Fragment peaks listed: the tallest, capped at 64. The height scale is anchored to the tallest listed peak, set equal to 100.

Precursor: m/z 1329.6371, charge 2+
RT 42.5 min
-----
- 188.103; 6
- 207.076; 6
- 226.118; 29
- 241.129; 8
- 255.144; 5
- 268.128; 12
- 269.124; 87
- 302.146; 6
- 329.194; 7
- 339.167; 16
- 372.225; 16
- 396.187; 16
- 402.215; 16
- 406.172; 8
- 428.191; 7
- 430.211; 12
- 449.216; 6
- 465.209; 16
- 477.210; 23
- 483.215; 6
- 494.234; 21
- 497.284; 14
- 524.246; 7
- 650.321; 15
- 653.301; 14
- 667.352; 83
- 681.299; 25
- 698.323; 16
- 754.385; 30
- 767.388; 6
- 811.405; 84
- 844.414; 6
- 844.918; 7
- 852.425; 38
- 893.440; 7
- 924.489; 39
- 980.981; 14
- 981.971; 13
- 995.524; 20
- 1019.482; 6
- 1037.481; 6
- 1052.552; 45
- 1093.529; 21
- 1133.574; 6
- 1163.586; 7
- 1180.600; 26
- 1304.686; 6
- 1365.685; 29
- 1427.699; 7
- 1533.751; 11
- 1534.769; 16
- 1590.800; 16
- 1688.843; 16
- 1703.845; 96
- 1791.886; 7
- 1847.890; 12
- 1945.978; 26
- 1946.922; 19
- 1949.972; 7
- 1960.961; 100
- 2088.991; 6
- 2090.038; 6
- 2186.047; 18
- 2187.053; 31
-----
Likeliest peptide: GFPGNPGAP[Oxidation]GSP[Oxidation]GPAGQQGAIGSP[Oxidation]GPAGPR - moderate, 75%
Peak identities: y22 = 1960.961 | y19 = 1703.845 | PGN internal = 269.124 | y9 = 811.405 | y7 = 667.352 | y12 = 1052.552 | y10 = 924.489 | y19 2+ = 852.425 | y25 M+1 = 2187.053 | y8 = 754.385 | y15 = 1365.685 | PGA internal = 226.118 | y13 = 1180.600 | b8-NH3 = 681.299 | y25 2+ = 1093.529 | PGNPGA internal = 494.234 | y11 = 995.524 | y25 = 2186.047 | b8 = 698.323 | PGAP[Oxidation]G internal = 396.187 | PGAP[Oxidation] internal = 339.167 | y18 = 1590.800 | y7-NH3 = 650.321 | y5 = 497.284 | y22 2+ = 980.981 | P[Oxidation]GP internal = 268.128 | b21 = 1847.890 | y17 = 1533.751 | P[Oxidation]GPAGQ internal = 524.246 | y13-NH3 = 1163.586 | y3 = 329.194 | y17 2+ = 767.388 | y24 = 2088.991 | b3 = 302.146 | y2-NH3 = 255.144

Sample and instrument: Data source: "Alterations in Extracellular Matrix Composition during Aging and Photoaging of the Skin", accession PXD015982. Taxon: Homo sapiens. The study examines how intrinsic aging and photoaging change the proteomic composition of the human dermal extracellular matrix. Skin from six donors in two groups (likely young and aged) was sampled at the hip, the inner arm (sun-protected) and the forearm (sun-exposed). Each sample was split into sequential cellular, soluble ECM and insoluble ECM fractions, which were analysed separately. Proteins were proteolysed with trypsin. Acquisition instrument: LTQ Orbitrap Velos.